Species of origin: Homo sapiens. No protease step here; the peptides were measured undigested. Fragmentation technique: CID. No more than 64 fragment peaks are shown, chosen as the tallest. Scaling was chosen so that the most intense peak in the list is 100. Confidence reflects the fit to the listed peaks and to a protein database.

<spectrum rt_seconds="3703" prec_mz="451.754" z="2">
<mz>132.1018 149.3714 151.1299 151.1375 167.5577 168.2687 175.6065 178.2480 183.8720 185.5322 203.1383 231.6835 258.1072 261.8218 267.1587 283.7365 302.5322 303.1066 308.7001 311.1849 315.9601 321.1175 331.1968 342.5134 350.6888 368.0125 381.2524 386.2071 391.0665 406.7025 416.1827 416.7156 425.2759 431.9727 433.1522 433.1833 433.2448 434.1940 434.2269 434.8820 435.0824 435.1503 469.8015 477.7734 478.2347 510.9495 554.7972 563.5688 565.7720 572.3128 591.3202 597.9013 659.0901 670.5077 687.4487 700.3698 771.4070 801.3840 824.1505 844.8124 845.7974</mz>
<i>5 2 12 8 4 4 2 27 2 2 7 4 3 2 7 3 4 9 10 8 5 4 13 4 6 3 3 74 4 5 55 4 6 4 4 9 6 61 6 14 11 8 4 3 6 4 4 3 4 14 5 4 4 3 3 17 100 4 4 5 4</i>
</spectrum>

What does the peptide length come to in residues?
Its length is 8 residues.

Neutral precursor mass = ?
Taking the proton mass 1.00728 off the m/z and then multiplying by 2 gives 901.493 Da.

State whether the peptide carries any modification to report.
Yes, this peptide has oxidation on M5.

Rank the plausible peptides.
TPLLM(ox)QAL
Match probability: 0.99
Lower-ranked matches: none found

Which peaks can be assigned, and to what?
y1+ 132.1018, y2+ 203.1383, y3+ 331.1968, y4+ 478.2347, y5+ 591.3202, b4+ 425.2759, b5+ 572.3128, b6+ 700.3698, b7+ 771.4070

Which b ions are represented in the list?
b4, b5, b6 and b7.